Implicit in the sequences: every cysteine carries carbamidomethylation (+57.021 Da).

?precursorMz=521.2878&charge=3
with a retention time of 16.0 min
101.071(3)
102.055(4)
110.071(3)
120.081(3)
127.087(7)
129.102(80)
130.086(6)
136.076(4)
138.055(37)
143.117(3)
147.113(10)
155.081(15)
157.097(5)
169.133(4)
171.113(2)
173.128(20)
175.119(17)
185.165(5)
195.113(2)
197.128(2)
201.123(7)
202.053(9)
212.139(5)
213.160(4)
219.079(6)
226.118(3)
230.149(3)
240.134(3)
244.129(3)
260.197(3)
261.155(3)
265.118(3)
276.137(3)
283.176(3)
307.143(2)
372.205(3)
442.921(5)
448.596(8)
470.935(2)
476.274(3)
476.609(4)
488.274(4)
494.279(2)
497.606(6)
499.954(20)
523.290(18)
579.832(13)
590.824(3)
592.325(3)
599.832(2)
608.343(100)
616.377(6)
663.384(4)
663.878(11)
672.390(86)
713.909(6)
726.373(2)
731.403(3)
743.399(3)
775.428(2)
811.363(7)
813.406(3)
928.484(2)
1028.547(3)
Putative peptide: AM[Oxidation]KGLGTRDNTLIR (high)
Calculated monoisotopic mass: 1560.8406 Da; Error: +0.6 ppm; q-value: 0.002; From protein: Annexin A6 (ANXA6, P08133); Residues: 263-276; Species: Homo sapiens
Fragment assignments:
101.071(3) "?"
102.055(4) "?"
110.071(3) "?"
120.081(3) "?"
127.087(7) "?"
129.102(80) "?"
130.086(6) "?"
136.076(4) "?"
138.055(37) "?"
143.117(3) "int. GL-CO"
147.113(10) "?"
155.081(15) "b2-CH4SO"
157.097(5) "?"
169.133(4) "?"
171.113(2) "int. GL"
173.128(20) "?"
175.119(17) "y1"
185.165(5) "?"
195.113(2) "?"
197.128(2) "?"
201.123(7) "?"
202.053(9) "?"
212.139(5) "?"
213.160(4) "?"
219.079(6) "b2"
226.118(3) "?"
230.149(3) "?"
240.134(3) "?"
244.129(3) "?"
260.197(3) "?"
261.155(3) "?"
265.118(3) "?"
276.137(3) "int. M[Oxidation]K"
283.176(3) "b3-CH4SO"
307.143(2) "?"
372.205(3) "?"
442.921(5) "?"
448.596(8) "y12^3"
470.935(2) "?"
476.274(3) "?"
476.609(4) "?"
488.274(4) "?"
494.279(2) "?"
497.606(6) "y13^3"
499.954(20) "precursor-CH4SO^3"
523.290(18) "y9^2"
579.832(13) "y10^2"
590.824(3) "?"
592.325(3) "?"
599.832(2) "y11-NH3^2"
608.343(100) "y11^2"
616.377(6) "y5"
663.384(4) "y12-H2O^2"
663.878(11) "y12-NH3^2"
672.390(86) "y12^2"
713.909(6) "?"
726.373(2) "?"
731.403(3) "y6"
743.399(3) "?"
775.428(2) "?"
811.363(7) "?"
813.406(3) "?"
928.484(2) "?"
1028.547(3) "y9-NH3"

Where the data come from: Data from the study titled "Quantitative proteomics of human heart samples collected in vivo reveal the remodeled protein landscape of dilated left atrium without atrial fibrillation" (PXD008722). Sample: Homo sapiens. Conditions of this sample: material: right atrium biopsy; clinical group: mitral valve regurgitation; fraction: 10. Proteolysis: trypsin. MS/MS on Q Exactive, fragmentation by HCD.